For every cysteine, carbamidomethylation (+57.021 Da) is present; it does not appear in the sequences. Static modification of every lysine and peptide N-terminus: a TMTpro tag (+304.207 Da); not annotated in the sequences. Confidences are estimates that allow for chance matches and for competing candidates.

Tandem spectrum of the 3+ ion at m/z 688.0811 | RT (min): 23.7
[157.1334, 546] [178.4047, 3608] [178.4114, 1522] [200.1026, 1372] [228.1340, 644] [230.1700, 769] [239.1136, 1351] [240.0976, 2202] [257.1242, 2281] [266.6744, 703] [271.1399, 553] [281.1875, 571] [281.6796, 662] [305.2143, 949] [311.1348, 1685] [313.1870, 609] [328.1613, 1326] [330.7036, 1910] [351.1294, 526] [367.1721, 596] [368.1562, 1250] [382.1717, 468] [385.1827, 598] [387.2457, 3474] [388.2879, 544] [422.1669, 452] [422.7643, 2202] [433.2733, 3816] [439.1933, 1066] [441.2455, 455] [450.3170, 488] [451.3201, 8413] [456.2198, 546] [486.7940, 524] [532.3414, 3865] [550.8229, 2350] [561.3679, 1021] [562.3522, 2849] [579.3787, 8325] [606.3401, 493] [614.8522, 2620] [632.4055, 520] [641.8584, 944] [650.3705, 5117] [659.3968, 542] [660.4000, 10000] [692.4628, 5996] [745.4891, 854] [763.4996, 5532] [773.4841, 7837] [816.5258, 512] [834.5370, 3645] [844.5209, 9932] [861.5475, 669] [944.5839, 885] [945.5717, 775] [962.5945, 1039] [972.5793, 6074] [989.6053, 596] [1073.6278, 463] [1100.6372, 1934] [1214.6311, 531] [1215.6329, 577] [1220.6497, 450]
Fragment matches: 451.3201 (y1); 579.3787 (y2); 692.4628 (y3); 763.4996 (y4); 834.5370 (y5); 962.5945 (y6); 433.2733 (b1); 532.3414 (b2); 660.4000 (b3); 773.4841 (b4); 844.5209 (b5); 972.5793 (b6); 1100.6372 (b7); 561.3679 (y2-H2O); 562.3522 (y2-NH3); 281.6796 (y2-NH3++); 745.4891 (y4-H2O); 945.5717 (y6-NH3); 1073.6278 (y7-NH3); 632.4055 (a3); 816.5258 (a5); 944.5839 (a6); 200.1026 (AQ internal); 228.1340 (VQ internal); 257.1242 (QQ internal); 271.1399 (QAA internal); 313.1870 (QLA internal); 328.1613 (AQQ internal); 385.1827 (QQQ internal); 441.2455 (QLAQ internal); 456.2198 (AQQQ internal); 305.2143 (intact tag)
Peptide matches:
1. QVQLAQQQAALQK - secure
Modifications: only the fixed ones
Chemical formula: C78[13C]14H158N22[15N]4O26
Calculated monoisotopic mass: 2061.2192 Da
Matched intensity: 70%
Bonds covered: 12 of 12
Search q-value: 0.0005
From protein: Golgi resident protein GCP60 (ACBD3, Q9H3P7)
Protein positions: 294-306
Species: Homo sapiens
Measured neutral mass: 2061.221 Da
Peptide ends: one end was not made by the enzyme
Order not shown by the fragments: none

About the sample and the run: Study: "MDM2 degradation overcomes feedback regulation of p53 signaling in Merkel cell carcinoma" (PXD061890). The sample comes from Homo sapiens. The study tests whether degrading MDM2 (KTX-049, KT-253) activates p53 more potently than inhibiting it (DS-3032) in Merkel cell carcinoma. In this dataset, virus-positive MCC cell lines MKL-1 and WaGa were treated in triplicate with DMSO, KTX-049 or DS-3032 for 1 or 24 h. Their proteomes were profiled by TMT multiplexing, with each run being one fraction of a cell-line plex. Protease used: trypsin. MS2 spectra: HCD, acquired on Orbitrap Fusion Lumos.